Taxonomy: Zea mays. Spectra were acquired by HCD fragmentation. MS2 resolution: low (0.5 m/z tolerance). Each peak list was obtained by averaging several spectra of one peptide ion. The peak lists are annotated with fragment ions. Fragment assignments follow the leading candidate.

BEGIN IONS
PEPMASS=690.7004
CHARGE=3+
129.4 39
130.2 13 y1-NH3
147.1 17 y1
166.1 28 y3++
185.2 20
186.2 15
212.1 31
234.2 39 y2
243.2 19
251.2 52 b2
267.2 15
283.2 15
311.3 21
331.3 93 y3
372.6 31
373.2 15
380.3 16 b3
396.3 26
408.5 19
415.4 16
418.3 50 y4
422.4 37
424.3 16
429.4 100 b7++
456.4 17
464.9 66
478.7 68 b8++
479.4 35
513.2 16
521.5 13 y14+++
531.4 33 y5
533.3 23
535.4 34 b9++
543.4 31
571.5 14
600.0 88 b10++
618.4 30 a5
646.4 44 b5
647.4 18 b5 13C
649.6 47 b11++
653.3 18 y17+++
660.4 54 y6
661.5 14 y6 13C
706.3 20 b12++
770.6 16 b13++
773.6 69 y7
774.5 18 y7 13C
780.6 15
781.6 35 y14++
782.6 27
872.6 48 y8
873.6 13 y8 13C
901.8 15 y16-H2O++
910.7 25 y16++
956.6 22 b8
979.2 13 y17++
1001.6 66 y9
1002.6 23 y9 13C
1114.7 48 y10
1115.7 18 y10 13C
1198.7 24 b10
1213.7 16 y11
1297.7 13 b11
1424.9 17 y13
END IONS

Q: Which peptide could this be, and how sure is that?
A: IHEEHPNVLEVIELSPSK (99%)

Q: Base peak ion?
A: The peak at m/z 429.4 comes from b7++, that is, the first 7 residues (IHEEHPN), charge 2+.

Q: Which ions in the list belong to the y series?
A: y1, y2, y3, y4, y5, y6, y7, y8, y9, y10, y11, y13, y14, y16 and y17.

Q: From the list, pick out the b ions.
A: b2, b3, b5, b7, b8, b9, b10, b11, b12 and b13.

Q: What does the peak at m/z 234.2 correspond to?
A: m/z 234.2 represents y2, namely the last 2 residues (SK), charge 1+.